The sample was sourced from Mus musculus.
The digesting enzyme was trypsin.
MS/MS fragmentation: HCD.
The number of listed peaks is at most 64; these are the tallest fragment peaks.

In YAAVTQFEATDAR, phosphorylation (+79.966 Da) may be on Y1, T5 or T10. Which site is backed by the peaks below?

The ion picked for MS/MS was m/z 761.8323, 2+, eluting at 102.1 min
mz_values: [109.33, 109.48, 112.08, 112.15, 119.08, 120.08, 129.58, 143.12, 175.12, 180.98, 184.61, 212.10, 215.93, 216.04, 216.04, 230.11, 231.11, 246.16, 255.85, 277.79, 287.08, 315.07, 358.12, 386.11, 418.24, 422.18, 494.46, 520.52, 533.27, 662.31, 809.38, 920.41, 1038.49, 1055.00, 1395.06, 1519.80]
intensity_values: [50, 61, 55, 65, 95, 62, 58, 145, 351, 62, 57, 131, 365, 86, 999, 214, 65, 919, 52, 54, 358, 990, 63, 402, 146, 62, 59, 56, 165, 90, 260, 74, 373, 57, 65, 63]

The fragment evidence, b2 at 315.07, b3 at 386.11 and y9 at 1038.49, agrees with Y1 but not with T5. Agreement with b2 at 315.07, b3 at 386.11 and y9 at 1038.49 is found for Y1 but not for T10. The modification is assigned to Y1: Y[+79.9663]AAVTQFEATDAR.

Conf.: 98%
What each peak is: 120.08 is F immonium | 175.12 is y1 | 212.10 is int. TQ-H2O | 216.04 is a1 | 230.11 is int. TQ | 246.16 is y2 | 287.08 is a2 | 315.07 is b2 | 358.12 is a3 | 386.11 is b3 | 533.27 is y5 | 662.31 is y6 | 809.38 is y7 | 920.41 is y8-NH3 | 1038.49 is y9